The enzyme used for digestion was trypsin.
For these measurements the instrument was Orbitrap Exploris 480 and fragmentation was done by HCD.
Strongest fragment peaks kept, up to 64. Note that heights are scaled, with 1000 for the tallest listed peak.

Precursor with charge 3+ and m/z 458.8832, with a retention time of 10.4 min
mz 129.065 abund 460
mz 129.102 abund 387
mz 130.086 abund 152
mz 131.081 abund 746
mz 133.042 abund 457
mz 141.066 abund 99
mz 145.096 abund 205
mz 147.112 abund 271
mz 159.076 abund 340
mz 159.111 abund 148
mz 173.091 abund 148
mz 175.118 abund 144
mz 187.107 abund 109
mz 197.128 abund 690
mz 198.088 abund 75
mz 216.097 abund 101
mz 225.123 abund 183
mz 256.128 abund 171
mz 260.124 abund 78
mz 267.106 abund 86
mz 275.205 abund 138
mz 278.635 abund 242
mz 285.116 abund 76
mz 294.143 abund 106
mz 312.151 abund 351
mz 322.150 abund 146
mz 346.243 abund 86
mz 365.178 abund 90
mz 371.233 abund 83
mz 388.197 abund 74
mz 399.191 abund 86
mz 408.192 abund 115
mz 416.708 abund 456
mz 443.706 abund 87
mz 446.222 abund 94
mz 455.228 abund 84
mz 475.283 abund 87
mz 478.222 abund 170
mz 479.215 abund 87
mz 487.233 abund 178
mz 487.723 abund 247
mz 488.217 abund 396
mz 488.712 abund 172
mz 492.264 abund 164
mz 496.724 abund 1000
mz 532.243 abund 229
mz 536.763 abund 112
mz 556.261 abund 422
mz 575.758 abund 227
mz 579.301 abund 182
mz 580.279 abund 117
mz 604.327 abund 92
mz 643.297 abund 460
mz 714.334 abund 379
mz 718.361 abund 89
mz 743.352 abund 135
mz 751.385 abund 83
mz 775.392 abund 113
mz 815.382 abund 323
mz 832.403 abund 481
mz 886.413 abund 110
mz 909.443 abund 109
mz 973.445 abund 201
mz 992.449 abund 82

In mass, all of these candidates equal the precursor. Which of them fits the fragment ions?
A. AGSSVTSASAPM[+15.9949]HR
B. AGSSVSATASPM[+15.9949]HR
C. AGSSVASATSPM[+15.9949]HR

Choice B (AGSSVSATASPM[+15.9949]HR).

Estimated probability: 0.90
Assignments: 175.118 y1; 556.261 y4; 278.635 y4 2+; 643.297 y5; 322.150 y5 2+; 714.334 y6; 815.382 y7; 408.192 y7 2+; 886.413 y8; 443.706 y8 2+; 973.445 y9; 487.233 y9 2+; 536.763 y10 2+; 580.279 y11 2+; 129.065 b2; 216.097 b3; 492.264 y4-CH4SO; 579.301 y5-CH4SO; 751.385 y7-CH4SO; 399.191 y7-H2O 2+; 909.443 y9-CH4SO; 455.228 y9-CH4SO 2+; 478.222 y9-H2O 2+; 198.088 b3-H2O; 285.116 b4-H2O; 256.128 internal ASP; 260.124 internal SAT